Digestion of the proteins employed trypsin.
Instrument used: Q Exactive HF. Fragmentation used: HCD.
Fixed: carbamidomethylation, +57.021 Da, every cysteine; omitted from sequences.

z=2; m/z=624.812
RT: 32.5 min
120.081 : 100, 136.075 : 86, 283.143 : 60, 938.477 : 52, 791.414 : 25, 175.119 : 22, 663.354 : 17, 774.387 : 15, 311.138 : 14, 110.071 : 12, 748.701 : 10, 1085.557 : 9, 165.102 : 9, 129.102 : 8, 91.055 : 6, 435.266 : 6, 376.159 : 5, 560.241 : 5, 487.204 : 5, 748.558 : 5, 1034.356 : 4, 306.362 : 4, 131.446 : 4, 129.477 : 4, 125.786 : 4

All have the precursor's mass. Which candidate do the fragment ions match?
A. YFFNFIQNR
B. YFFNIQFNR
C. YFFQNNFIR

Answer: C

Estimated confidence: very high
Peak annotations:
120.081 imm F
136.075 imm Y
283.143 a2
938.477 y7
791.414 y6
175.119 y1
663.354 y5
774.387 y6-NH3
311.138 b2
1085.557 y8
435.266 y3
376.159 internal NNF